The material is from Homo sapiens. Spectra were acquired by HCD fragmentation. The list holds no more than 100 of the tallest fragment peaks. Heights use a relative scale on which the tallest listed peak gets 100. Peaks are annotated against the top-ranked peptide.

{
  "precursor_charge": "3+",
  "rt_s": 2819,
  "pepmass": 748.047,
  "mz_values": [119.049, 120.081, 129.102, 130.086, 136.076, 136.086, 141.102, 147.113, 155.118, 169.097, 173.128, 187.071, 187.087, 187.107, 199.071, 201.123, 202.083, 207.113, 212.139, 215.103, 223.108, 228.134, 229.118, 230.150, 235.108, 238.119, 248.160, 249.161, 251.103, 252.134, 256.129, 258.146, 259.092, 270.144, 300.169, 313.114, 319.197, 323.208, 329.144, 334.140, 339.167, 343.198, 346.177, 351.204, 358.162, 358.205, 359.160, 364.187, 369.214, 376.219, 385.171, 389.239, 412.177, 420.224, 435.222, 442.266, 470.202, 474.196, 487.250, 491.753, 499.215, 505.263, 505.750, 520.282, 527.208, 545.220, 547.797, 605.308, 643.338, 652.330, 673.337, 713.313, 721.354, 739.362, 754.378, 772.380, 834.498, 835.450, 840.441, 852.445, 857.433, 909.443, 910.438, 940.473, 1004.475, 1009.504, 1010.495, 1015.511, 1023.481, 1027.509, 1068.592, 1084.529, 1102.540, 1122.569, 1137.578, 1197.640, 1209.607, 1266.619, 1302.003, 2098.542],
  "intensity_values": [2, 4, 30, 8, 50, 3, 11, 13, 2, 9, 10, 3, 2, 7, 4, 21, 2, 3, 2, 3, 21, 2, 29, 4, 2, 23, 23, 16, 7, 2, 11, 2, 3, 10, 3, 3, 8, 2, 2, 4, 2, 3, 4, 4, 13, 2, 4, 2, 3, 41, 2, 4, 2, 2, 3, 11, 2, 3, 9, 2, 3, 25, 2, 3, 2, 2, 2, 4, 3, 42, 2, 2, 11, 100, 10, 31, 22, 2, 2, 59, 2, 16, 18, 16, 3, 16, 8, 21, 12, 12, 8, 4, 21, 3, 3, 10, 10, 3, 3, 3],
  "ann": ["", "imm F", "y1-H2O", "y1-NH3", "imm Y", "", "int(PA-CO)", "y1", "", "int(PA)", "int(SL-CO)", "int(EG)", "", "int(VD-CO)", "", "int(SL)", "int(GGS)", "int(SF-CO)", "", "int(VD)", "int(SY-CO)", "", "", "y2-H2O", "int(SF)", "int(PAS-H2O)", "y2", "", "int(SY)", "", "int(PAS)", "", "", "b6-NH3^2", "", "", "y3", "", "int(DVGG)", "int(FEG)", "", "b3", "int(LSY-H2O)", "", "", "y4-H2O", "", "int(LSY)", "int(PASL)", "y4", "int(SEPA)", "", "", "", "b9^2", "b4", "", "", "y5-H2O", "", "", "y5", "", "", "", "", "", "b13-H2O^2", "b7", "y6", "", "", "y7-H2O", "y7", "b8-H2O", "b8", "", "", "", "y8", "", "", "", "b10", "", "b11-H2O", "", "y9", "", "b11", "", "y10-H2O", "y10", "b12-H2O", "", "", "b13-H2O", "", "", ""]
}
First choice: KVDVGGSEPASLSYLSFEGATK
Posterior probability: 99%
Not ruled out: n/a
Formula: C99H156N24O35; Monoisotopic mass: 2241.1165 Da; Share of listed intensity explained: 75%; Order not shown by the fragments: K1-D3, G5-S7